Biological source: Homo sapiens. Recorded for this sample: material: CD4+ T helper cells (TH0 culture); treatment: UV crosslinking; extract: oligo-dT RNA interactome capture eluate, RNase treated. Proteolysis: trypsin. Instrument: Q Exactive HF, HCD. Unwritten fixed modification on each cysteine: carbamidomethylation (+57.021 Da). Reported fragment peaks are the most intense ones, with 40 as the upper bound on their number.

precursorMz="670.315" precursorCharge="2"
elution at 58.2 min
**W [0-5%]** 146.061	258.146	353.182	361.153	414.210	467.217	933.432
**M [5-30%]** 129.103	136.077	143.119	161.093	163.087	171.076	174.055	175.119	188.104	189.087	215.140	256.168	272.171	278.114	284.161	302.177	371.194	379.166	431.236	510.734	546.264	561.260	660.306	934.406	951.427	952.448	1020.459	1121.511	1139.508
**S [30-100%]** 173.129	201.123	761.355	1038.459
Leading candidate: SLTSW(kyn)TNDQGAR
Certainty: 90%
Elemental formula: C54H86N18O22
Intensity explained: 77%
Cleavages seen: 8 of 11
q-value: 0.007
Measured neutral mass: 1338.615 Da
Peak annotations: y1 +R (175.12); y4 +QGA (431.24); y5 +D (546.26); y6 +N (660.31); y7 +T (761.36); y8 +W(kyn) (951.43); y9 +S (1038.46); y10 +T (1139.51); b2 +SL (201.12); y4-NH3 (414.21); y8-NH3 (934.41); y8-H2O^2+ (467.22); y9-H2O (1020.46); y9-H2O^2+ (510.73); b3-H2O (284.16); b4-H2O (371.19); a2 (173.13); int TS-CO (161.09); int TS-H2O (171.08); int TS (189.09); int LT (215.14); int SW(kyn) (278.11)